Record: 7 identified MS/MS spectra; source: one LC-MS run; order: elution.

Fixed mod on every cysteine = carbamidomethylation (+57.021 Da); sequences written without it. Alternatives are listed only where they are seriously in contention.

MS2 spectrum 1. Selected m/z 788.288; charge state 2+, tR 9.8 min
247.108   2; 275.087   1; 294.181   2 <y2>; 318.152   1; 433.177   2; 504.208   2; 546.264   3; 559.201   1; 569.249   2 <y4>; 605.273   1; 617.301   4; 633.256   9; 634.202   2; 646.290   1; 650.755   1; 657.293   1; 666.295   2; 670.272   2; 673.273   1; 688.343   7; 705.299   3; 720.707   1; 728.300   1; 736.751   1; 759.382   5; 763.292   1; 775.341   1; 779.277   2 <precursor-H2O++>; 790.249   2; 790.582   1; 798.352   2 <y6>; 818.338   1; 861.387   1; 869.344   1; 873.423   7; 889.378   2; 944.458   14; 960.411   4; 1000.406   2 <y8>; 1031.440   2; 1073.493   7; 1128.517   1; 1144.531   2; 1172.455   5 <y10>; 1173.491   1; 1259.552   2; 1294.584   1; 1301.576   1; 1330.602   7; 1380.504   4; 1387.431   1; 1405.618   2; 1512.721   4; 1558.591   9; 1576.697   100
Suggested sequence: NCEGDSDQTCDFK
Estimated confidence: 90%
Elemental formula: C60H90N18O28S2; Explained intensity: 6%

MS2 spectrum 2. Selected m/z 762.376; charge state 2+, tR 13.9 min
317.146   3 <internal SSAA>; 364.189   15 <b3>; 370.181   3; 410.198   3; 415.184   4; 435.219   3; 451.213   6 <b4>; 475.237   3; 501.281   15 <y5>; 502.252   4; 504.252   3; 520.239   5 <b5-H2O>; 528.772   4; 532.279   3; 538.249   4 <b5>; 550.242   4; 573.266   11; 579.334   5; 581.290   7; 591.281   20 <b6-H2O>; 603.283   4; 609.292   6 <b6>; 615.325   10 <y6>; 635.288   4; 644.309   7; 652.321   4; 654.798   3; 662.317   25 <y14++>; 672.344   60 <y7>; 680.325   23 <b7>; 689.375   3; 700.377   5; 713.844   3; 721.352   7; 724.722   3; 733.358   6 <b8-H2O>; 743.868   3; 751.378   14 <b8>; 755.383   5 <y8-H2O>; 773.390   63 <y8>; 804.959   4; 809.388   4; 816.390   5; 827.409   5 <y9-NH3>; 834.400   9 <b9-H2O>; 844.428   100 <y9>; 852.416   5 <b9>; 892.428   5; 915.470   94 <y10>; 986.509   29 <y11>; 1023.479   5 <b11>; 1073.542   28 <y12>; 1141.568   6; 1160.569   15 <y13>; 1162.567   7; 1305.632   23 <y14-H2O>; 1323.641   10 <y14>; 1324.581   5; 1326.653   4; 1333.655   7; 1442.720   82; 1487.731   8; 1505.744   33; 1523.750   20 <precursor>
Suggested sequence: SIYSSAAATGNPSAAR
Estimated confidence: 99%
Elemental formula: C63H102N20O24; Explained intensity: 70%

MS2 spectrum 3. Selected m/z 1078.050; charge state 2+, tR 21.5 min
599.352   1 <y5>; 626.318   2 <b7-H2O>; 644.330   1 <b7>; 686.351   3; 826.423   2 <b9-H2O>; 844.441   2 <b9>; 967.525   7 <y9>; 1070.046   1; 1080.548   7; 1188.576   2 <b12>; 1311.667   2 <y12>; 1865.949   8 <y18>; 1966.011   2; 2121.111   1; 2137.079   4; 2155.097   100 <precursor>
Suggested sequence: STTPASVTVTDQPPSSPQNLK
Estimated confidence: 90%
Elemental formula: C91H151N25O35; Explained intensity: 87%

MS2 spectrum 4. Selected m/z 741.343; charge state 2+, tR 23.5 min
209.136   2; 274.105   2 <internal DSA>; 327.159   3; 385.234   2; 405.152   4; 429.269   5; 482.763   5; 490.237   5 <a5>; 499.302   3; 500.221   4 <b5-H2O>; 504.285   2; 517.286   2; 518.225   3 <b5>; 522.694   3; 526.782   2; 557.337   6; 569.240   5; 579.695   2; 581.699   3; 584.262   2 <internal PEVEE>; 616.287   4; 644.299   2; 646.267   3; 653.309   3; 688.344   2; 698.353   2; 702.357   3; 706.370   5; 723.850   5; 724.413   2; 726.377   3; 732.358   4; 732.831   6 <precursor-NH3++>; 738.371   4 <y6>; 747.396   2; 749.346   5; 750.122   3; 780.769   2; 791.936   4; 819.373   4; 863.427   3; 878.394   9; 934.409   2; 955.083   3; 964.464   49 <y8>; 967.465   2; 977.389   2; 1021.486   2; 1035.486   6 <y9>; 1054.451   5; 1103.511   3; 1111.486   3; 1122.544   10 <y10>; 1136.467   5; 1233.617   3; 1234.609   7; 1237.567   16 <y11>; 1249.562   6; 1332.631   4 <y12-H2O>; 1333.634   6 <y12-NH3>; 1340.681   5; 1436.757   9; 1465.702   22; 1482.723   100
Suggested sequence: MIDSAPEVEEYAK
Estimated confidence: 90%
Elemental formula: C64H100N14O24S; Explained intensity: 28%

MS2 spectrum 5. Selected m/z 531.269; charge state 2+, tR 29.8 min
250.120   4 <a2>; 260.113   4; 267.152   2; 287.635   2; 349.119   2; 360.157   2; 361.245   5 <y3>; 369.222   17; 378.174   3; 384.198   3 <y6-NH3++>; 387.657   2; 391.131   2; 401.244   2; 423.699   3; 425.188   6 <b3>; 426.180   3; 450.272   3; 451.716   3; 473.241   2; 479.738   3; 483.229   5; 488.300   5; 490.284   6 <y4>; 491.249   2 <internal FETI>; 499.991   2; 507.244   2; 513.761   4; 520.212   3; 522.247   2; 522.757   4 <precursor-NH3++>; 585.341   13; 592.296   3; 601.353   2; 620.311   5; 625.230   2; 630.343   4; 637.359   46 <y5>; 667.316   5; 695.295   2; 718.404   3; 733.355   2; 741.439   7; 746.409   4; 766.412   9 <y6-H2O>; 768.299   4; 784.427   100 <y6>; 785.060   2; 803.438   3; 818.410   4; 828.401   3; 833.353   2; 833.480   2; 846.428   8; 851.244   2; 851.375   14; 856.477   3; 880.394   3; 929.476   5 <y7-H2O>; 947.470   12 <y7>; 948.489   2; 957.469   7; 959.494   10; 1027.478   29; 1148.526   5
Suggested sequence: NYFFETIK
Estimated confidence: 98%
Elemental formula: C52H72N10O14; Explained intensity: 46%

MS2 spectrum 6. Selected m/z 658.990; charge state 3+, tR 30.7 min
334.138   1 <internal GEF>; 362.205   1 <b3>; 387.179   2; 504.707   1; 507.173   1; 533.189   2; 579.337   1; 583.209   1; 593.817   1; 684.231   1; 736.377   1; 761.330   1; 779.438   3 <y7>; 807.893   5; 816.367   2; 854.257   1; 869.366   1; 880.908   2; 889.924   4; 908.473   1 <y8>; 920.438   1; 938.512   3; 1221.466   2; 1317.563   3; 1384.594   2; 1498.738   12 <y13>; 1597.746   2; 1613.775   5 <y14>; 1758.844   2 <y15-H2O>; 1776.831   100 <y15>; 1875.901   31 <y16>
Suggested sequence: VVYDGEFEKESLGEFVK
Estimated confidence: 90%
Elemental formula: C91H135N19O30; Explained intensity: 79%

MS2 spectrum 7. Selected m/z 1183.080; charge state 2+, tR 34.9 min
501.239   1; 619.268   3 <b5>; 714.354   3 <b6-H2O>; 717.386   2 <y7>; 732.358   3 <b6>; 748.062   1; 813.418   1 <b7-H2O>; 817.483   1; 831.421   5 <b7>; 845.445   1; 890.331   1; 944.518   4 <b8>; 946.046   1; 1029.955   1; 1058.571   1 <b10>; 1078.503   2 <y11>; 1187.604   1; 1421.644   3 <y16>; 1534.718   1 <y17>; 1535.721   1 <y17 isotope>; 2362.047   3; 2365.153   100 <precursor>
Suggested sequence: EQFDVLVIGGGATGSGCALDAATR
Estimated confidence: 90%
Elemental formula: C99H161N29O36S; Explained intensity: 91%

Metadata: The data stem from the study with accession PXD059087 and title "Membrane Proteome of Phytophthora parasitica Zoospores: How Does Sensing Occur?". This one is from Phytophthora nicotianae. Experimental condition: material: zoospore cell body membrane fraction; time: zoospore stage; medium: V8 liquid medium, then 2% water agar for 7 days, zoospores released in water; extract: membrane-enriched (Mem-PER), SDS-PAGE gel band in-gel tryptic digest. Digestion of the proteins employed trypsin. Source instrument: timsTOF Pro.